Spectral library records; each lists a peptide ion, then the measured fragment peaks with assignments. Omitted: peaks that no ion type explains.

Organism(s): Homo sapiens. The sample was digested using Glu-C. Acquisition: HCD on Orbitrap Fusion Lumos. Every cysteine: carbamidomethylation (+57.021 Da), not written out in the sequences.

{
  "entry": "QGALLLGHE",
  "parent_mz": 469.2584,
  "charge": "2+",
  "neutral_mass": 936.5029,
  "peakList": [[84.045, 24, "imm E-H2O"], [86.097, 100, "imm L/I"], [101.071, 9, "a1"], [102.055, 20, "imm E"], [110.071, 38, "imm H"], [130.050, 20, "y1-H2O"], [148.061, 42, "y1"], [239.114, 6, "b3-H2O"], [257.125, 6, "b3"], [267.109, 6, "y2-H2O"], [285.120, 20, "y2"], [308.172, 5, "internal LGH"], [342.142, 18, "y3"], [353.183, 8, "b4-NH3"], [455.226, 16, "y4"], [460.255, 18, "prec-H2O++"], [465.282, 6, "b5-H2O"], [568.311, 15, "y5"], [635.389, 8, "b7-H2O"], [681.394, 7, "y6"]]
}
Confidence in the match: 99%